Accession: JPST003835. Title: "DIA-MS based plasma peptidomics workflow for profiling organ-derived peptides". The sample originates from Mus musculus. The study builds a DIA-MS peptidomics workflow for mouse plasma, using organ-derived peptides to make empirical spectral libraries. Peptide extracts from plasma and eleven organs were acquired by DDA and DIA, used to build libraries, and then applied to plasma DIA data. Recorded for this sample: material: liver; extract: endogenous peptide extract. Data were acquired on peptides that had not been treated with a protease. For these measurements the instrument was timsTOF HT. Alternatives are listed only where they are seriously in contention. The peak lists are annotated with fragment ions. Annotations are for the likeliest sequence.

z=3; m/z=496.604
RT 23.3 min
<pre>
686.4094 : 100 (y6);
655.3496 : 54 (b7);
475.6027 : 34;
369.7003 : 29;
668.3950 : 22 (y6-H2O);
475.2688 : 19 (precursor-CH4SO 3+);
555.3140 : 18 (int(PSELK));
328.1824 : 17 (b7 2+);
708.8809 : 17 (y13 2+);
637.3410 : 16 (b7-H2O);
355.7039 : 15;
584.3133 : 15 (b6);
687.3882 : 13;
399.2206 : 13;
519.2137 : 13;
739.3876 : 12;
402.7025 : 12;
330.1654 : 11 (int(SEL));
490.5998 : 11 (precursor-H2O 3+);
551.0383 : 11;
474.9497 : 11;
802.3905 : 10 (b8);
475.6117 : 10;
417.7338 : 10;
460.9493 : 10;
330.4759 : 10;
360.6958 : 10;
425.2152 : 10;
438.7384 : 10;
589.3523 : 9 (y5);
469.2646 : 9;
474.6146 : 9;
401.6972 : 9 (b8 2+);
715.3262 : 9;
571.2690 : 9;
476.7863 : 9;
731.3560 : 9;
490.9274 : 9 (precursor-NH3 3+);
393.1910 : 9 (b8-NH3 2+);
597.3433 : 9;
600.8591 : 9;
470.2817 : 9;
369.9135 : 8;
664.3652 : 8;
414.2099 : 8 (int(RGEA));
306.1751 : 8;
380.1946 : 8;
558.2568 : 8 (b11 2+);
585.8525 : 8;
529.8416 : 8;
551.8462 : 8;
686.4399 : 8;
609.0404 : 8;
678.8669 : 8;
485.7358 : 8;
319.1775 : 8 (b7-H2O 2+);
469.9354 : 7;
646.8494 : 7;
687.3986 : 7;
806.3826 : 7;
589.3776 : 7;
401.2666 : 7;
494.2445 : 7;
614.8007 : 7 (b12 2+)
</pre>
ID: AGLRGEAM(+15.99)PSELKL, high
Mods: oxidation on M8
Intensity explained: 46%
Source protein: Glyoxylate reductase/hydroxypyruvate reductase (Grhpr, Q91Z53)
Species: Mus musculus
Neutral mass: 1486.790 Da